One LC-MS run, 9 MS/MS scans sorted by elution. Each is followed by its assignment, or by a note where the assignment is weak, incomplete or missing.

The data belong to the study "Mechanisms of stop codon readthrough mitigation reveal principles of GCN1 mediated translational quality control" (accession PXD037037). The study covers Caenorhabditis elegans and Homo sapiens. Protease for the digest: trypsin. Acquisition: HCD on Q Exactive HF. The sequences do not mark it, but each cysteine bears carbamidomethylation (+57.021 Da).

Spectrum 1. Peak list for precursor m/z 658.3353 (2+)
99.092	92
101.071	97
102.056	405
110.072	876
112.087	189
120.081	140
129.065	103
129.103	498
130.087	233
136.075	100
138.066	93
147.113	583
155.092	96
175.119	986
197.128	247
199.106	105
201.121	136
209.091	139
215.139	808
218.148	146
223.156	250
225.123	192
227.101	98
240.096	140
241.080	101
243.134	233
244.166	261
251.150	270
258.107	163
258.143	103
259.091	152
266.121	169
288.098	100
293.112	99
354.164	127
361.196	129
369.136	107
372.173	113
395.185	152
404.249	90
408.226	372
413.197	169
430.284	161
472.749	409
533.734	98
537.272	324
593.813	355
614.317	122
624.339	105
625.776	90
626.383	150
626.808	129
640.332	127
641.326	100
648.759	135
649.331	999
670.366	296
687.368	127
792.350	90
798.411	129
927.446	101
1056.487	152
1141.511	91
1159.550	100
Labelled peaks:
  649.331 p-H2O^2+
  175.119 y1
  215.139 a2
  472.749 y8^2+
  102.056 a1
  408.226 y7^2+
  593.813 y10^2+
  537.272 y9^2+
  670.366 y6-NH3
  243.134 b2
  225.123 b2-H2O
  112.087 R-NH3 immonium
  258.107 int(EQ)
  430.284 y3
  259.091 int(EE)
  240.096 int(EQ-H2O)
  354.164 b3-H2O
  372.173 b3
  129.065 int(GA)
  241.080 int(EE-H2O)
  101.071 Q immonium
Likeliest peptide: EIEEQGAEVRR [0.90]
Calculated monoisotopic mass: 1314.6528 Da
Mass error: +2.5 ppm
Bonds covered: 6 of 10
From protein: proline--tRNA ligase (pars-1, Q22620)
Protein's organism: Caenorhabditis elegans
Order not shown by the fragments: Q5-E8, V9-R10

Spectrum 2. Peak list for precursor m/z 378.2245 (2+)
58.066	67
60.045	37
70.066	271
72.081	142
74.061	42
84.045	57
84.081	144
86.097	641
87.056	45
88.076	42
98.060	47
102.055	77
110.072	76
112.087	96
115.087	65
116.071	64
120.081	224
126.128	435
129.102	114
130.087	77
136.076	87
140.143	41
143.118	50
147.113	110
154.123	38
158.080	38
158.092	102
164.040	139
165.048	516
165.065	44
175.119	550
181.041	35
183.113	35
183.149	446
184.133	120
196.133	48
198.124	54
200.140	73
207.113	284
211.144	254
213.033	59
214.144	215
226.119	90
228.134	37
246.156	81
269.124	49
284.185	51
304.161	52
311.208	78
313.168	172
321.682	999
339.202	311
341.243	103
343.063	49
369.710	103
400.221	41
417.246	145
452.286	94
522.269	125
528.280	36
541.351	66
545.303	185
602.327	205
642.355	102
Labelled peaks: no assignments
Likeliest peptide: none found

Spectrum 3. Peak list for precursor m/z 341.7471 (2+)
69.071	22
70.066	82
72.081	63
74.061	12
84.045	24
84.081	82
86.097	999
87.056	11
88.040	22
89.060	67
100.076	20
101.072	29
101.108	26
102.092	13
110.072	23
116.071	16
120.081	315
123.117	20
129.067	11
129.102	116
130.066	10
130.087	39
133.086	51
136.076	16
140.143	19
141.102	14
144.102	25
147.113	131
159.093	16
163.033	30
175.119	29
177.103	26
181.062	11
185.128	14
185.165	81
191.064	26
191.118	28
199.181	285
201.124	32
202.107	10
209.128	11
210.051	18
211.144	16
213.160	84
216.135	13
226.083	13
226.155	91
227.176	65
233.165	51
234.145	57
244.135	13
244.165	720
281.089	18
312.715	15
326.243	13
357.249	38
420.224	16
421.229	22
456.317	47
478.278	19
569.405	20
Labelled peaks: no assignments
Likeliest peptide: none found

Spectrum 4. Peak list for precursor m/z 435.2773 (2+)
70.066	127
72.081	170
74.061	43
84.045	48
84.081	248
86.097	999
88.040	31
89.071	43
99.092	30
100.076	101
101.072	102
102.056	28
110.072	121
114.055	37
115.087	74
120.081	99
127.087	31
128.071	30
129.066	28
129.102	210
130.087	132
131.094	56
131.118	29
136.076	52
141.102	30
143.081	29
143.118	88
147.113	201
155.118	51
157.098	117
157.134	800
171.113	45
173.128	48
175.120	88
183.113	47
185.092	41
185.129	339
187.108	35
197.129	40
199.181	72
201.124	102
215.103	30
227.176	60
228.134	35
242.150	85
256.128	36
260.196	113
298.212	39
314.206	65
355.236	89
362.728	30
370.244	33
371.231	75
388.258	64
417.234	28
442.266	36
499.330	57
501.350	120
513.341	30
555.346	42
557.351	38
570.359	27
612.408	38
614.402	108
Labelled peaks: no assignments
Likeliest peptide: no peptide assigned

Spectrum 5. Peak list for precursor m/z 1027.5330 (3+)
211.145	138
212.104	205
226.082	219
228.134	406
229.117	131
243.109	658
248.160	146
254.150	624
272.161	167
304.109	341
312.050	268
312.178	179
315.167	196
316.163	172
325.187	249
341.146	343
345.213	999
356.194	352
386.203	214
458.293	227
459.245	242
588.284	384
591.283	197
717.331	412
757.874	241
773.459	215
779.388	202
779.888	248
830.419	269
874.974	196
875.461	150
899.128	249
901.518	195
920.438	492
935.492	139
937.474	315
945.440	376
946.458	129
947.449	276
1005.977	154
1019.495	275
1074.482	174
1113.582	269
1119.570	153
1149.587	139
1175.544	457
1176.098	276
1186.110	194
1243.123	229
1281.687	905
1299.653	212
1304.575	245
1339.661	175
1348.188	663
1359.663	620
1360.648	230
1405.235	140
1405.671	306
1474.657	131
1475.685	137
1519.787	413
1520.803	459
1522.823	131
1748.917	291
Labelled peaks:
  345.213 y3
  1281.687 y12
  1348.188 y24^2+
  254.150 b3-H2O
  1359.663 b25-H2O^2+
  1520.803 y14-NH3
  341.146 int(PDQ)
  1748.917 y16
  1113.582 y10
  325.187 int(INP)
  1243.123 y22^2+
  458.293 y4
  773.459 y7
  386.203 b4
  1299.653 y23^2+
  874.974 y16^2+
  315.167 int(SIN)
  901.518 y8
  1186.110 y21^2+
  1339.661 y24-NH3^2+
  316.163 int(PFA)
  272.161 b3
  248.160 y2
  1405.235 y25^2+
Likeliest peptide: ASINPLNNELEHPNQKPAPDQPFALPTK [0.90]
Calculated monoisotopic mass: 3079.5727 Da
Mass error: +1.5 ppm
Bonds covered: 13 of 27
From protein: Probable holocytochrome-c-type synthase (cchl-1, P53703)
Protein's organism: Caenorhabditis elegans
Order not shown by the fragments: A1-I3, N8-H12, P13-K16, P17-A18, P19-D20, P22-A24, T27-K28

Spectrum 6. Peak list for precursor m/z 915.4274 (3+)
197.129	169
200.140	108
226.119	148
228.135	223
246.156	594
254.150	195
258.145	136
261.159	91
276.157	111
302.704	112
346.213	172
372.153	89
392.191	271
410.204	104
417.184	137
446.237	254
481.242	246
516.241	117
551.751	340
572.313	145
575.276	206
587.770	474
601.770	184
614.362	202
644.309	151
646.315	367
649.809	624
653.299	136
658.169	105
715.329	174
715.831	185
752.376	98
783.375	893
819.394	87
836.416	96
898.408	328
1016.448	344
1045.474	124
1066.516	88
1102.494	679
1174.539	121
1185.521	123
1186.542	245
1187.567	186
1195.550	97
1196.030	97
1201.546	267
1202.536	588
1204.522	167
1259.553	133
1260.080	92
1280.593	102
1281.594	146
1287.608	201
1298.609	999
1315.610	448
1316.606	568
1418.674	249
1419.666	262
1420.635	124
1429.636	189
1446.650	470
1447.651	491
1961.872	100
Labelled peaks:
  1298.609 y12
  783.375 y7
  1102.494 y10
  649.809 y12^2+
  246.156 y2
  1202.536 b9
  1316.606 b10 isotope
  1447.651 b11 isotope
  1446.650 b11
  1315.610 b10
  646.315 y6
  1016.448 b8
  551.751 y10^2+
  898.408 y8
  392.191 y7^2+
  1201.546 y11
  446.237 y4
  1186.542 y20-NH3^2+
  228.135 b2
  575.276 y5
  1287.608 a10
  254.150 int(PVG)
  1429.636 y13
  715.831 y13^2+ isotope
  601.770 b9^2+
  715.329 y13^2+
  197.129 int(PV)
  1281.594 y12-NH3
  653.299 int(PVGFDH)
  1045.474 y9
  1185.521 b20^2+
  1174.539 a9
  516.241 int(PVGFD)
  200.140 a2
  1280.593 y12-H2O
  1961.872 b16
  372.153 int(NQE)
Likeliest peptide: LNQEEMRDWIMPVGFDHAEAEAR [0.99]
Calculated monoisotopic mass: 2743.2483 Da
Mass error: +4.4 ppm
Bonds covered: 15 of 22
From protein: Reticulocalbin-3 (calu-1, G5EBH7)
Protein's organism: Caenorhabditis elegans
Order not shown by the fragments: L1-N2, Q3-D8, A22-R23

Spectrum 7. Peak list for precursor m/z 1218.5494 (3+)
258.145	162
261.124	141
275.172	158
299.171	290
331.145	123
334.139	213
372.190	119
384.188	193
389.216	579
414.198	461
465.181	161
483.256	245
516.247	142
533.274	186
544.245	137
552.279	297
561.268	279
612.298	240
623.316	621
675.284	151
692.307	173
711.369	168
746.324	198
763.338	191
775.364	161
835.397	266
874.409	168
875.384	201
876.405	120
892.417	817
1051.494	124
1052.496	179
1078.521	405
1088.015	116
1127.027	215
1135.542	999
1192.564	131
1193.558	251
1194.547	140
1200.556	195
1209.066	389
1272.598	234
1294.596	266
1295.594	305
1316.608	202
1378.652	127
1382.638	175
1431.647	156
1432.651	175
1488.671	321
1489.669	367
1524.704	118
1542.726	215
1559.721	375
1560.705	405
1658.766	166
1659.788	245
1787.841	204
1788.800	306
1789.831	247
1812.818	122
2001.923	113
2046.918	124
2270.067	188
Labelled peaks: no assignments
Likeliest peptide: no peptide assigned

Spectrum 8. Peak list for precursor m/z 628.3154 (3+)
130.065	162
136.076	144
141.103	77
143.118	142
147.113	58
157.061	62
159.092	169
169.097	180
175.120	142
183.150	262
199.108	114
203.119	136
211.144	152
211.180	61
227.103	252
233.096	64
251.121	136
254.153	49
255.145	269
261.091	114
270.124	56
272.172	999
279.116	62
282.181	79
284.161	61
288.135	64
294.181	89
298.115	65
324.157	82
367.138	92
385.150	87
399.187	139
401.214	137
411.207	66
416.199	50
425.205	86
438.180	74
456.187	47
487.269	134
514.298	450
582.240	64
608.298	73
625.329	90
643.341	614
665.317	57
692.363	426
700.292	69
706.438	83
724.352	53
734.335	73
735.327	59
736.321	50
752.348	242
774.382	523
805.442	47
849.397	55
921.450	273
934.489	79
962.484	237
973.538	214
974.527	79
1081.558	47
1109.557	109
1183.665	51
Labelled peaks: no assignments
Likeliest peptide: no reliable match

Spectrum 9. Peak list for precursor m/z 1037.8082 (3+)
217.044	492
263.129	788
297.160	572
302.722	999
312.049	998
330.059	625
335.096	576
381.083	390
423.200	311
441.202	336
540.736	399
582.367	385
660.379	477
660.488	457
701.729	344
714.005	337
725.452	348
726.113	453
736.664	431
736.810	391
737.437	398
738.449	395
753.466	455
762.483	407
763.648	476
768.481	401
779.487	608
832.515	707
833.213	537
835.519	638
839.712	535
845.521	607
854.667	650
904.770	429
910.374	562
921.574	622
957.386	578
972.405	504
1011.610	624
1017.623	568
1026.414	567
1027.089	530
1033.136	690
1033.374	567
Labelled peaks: no assignments
Likeliest peptide: none found